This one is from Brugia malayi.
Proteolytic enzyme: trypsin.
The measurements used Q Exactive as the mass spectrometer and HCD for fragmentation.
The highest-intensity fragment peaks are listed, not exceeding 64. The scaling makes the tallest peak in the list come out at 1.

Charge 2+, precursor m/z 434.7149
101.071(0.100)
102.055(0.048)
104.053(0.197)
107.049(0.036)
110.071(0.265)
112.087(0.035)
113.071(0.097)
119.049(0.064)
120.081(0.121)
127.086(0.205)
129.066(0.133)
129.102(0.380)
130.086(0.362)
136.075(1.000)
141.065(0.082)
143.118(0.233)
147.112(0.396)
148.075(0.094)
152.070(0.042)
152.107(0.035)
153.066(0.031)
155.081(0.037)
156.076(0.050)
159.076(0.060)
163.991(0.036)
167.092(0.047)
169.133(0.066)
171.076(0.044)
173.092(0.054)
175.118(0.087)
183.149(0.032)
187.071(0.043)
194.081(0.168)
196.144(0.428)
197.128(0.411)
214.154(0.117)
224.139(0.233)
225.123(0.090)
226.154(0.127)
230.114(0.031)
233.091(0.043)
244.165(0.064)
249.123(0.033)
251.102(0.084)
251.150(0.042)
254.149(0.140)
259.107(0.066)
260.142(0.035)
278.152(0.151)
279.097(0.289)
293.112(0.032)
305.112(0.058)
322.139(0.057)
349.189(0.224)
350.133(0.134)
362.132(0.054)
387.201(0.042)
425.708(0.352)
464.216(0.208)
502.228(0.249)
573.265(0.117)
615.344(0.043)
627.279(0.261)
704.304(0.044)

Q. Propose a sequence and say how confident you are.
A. QLYDAMK
Probability correct: 99%

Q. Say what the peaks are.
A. 101.071 = a1+; 104.053 = M immonium; 129.102 = y1-H2O+; 130.086 = y1-NH3+; 136.075 = Y immonium; 147.112 = y1+; 159.076 = int DA-CO; 187.071 = int DA; 214.154 = a2+; 224.139 = b2-H2O+; 225.123 = b2-NH3+; 251.102 = int YD-CO; 260.142 = y2-H2O+; 278.152 = y2+; 279.097 = int YD; 349.189 = y3+; 350.133 = int YDA; 387.201 = b3-H2O+; 425.708 = precursor-H2O++; 464.216 = y4+; 502.228 = b4-H2O+; 573.265 = b5-H2O+; 627.279 = y5+; 704.304 = b6-H2O+

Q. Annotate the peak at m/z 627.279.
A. Ion: y5+. m/z: 627.279. Corresponds to the last 5 residues (YDAMK), charge 1+.